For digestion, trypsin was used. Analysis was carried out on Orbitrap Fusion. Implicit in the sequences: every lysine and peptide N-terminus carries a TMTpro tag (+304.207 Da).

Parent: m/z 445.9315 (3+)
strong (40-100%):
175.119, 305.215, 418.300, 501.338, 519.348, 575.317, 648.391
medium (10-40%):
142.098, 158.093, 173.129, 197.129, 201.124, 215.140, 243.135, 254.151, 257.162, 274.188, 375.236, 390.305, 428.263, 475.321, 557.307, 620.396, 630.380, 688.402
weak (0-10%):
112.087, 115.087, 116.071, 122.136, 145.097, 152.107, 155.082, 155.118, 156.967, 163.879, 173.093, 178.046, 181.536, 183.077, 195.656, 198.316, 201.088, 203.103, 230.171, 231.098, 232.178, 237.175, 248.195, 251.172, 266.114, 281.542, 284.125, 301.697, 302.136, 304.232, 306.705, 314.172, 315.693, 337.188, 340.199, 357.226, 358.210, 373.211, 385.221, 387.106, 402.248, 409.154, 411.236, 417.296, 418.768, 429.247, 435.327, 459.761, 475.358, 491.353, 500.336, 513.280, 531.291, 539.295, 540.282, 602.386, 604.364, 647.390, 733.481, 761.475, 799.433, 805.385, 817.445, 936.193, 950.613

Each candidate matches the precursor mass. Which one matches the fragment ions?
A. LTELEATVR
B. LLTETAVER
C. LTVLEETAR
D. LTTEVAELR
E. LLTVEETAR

A, LTELEATVR. b and y ions with a match: 10 for A, 4 for B, 4 for C, 5 for D and 2 for E.

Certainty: confident
Peak annotations: b3 (648.391), b1 (418.300), y5 (575.317), y1 (175.119), b2 (519.348), b2-H2O (501.338), tag ion (305.215), y3 (375.236), a1 (390.305), a3 (620.396), y5-H2O (557.307), y2-NH3 (257.162), y6 (688.402), y2 (274.188), internal TV-CO (173.129), y1-NH3 (158.093), internal EL-CO (215.140), y4-H2O (428.263), b3-H2O (630.380), internal TV (201.124), internal EL (243.135), internal EAT-H2O (284.125), internal EA-H2O (183.077), internal AT (173.093), internal EA (201.088), y4-NH3 (429.247), y3-NH3 (358.210), b4 (761.475), y3-H2O (357.226), internal EAT (302.136), a2 (491.353), internal AT-H2O (155.082), a4 (733.481), R-NH3 immonium (112.087), internal TE (231.098), y7 (817.445), internal TE-CO (203.103), internal LEA (314.172), y7-H2O (799.433), internal AT-CO (145.097)